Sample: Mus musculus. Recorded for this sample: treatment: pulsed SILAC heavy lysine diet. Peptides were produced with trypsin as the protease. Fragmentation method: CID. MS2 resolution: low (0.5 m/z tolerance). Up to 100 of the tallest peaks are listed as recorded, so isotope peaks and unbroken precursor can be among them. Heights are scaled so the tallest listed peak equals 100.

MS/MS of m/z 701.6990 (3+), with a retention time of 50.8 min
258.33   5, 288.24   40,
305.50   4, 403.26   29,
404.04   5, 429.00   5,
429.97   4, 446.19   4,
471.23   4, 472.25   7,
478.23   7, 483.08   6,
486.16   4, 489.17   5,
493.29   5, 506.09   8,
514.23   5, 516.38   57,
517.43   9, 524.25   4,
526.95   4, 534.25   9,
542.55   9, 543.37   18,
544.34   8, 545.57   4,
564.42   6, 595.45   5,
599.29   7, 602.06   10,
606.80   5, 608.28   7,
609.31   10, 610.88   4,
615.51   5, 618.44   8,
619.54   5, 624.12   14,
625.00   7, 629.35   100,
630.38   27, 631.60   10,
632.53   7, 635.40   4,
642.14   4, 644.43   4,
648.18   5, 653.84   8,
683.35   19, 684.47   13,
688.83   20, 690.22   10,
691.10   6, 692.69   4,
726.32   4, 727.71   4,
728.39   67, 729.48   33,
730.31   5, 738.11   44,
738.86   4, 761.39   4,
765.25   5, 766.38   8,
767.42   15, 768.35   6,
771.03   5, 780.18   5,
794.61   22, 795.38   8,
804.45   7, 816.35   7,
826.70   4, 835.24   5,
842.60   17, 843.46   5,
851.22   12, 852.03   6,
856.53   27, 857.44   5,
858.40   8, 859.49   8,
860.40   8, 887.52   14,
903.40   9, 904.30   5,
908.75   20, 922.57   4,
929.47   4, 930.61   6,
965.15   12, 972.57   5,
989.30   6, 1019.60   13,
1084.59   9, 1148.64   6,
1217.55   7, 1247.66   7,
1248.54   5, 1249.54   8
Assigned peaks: y2 +IR 288.24, y3 +D 403.26, y4 +L 516.38, y5 +L 629.35, y6 +V 728.39, y7 +Q 856.53, y8 +Y 1019.60, y9 +E 1148.64, y14³⁺ 602.06, b8²⁺ 478.23, b9 +E 1084.59, b10 +Y 1247.66, b10²⁺ 624.12, b12²⁺ +QV 738.11, b13²⁺ +L 794.61, b14²⁺ +L 851.22, b15²⁺ +D 908.75, b16²⁺ +I 965.15, b9-NH3²⁺ or b9-H2O²⁺ 534.25, y4 iso1 517.43, y5 iso1 630.38, y6 iso1 729.48, y7 iso1 857.44, b10 iso1 1248.54
ID: ADLERQNQEYQVLLDIR
Reliability: secure, 99%
Not ruled out: none in contention
Monoisotopic mass: 2102.0756 Da | Matched intensity: 53% | Backbone bonds with an ion: 10 of 16 | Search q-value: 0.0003 | Protein: Keratin, type I cuticular Ha3-I (Krt33a, Q8K0Y2) | Position in protein: 330-346 | Taxon: Mus musculus | Order not fixed by the main ion series: A1-L3, E4-Q8